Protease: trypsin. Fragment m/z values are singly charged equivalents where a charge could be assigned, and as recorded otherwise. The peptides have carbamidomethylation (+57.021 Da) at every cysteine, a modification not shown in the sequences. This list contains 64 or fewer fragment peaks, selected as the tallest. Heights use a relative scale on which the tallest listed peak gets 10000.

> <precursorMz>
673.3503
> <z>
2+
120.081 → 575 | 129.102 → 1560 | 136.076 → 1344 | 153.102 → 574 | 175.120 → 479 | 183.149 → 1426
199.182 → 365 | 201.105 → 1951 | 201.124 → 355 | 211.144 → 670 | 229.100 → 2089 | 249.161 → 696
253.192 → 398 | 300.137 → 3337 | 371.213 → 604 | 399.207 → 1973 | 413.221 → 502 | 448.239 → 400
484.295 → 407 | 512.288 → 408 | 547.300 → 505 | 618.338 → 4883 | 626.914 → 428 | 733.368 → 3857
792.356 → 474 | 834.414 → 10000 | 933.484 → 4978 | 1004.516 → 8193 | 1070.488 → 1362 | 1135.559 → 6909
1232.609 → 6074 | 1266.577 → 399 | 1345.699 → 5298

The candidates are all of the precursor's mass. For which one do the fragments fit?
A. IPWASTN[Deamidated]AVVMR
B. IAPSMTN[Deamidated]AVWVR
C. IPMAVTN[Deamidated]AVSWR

Answer: C

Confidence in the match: 0.99
Explained peaks:
175.120 → y1
183.149 → a2
201.105 → internal PM-CO
201.124 → internal VT
211.144 → b2
229.100 → internal PM
300.137 → internal PMA
399.207 → internal PMAV
413.221 → b4
484.295 → a5
512.288 → b5
547.300 → y4
618.338 → y5
733.368 → y6
834.414 → y7
933.484 → y8
1004.516 → y9
1135.559 → y10
1232.609 → y11
1345.699 → precursor